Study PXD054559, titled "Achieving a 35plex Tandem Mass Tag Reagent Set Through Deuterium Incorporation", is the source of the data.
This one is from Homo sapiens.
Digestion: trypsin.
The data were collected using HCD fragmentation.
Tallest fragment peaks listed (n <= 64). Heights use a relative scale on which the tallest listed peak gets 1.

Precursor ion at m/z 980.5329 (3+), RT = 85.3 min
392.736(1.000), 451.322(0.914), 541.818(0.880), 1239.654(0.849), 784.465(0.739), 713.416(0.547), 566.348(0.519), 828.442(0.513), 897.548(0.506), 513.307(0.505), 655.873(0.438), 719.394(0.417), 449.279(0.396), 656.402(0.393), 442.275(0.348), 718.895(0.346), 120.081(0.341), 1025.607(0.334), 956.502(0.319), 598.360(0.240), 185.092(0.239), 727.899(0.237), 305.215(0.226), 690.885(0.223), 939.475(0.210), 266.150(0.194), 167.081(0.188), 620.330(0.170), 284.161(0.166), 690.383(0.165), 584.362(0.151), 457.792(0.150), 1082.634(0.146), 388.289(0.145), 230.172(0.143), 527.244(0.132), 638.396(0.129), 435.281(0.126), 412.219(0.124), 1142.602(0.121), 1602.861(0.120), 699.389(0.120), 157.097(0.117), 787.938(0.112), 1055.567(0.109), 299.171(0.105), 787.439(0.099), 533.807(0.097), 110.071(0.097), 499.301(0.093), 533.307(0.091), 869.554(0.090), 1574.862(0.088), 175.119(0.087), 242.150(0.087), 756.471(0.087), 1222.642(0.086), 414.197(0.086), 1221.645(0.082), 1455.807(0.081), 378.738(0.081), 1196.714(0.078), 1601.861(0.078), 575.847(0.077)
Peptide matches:
1. [TMTpro]-HTLQLQGLDSGFVPSVQDFDK[TMTpro] (99%)
Mods: a TMTpro tag on the N-terminus and a TMTpro tag on K21 | Chemical formula: C120[13C]14H209N29[15N]4O40 | Calculated mass: 2938.5686 Da | Intensity explained: 91% | Cleavages seen: 19 of 20 | Organism: Homo sapiens | Observed mass: 2938.577 Da
Explained peaks: imm. H = 110.071 | imm. F = 120.081 | int(PS-28) = 157.097 | int(PS-18) = 167.081 | int(PS) = 185.092 | int(LQ) = 242.150 | int(VPS-18) = 266.150 | int(VPS) = 284.161 | int(LQG) = 299.171 | tag ion = 305.215 | b4^2+ = 392.736 | int(PSVQ) = 412.219 | int(QGLD) = 414.197 | b1 = 442.275 | b5^2+ = 449.279 | y1 = 451.322 | b6^2+ = 513.307 | int(PSVQD) = 527.244 | b7-17^2+ = 533.307 | b7-17^2+ M+1 = 533.807 | b7^2+ = 541.818 | y2 = 566.348 | b8^2+ = 598.360 | y8^2+ = 620.330 | b3-18 = 638.396 | b9^2+ = 655.873 | b3 = 656.402 | b10-18^2+ = 690.383 | b10-18^2+ M+1 = 690.885 | b10^2+ = 699.389 | y3 = 713.416 | b11-18^2+ = 718.895 | b11-17^2+ = 719.394 | b11^2+ = 727.899 | a4 = 756.471 | b4 = 784.465 | y4 = 828.442 | a5 = 869.554 | b5 = 897.548 | y5-17 = 939.475 | y5 = 956.502 | b6 = 1025.607 | y6 = 1055.567 | b7 = 1082.634 | y7 = 1142.602 | y8-18 = 1221.645 | y8-18 M+1 = 1222.642 | y8 = 1239.654 | b12 = 1601.861 | b12 M+1 = 1602.861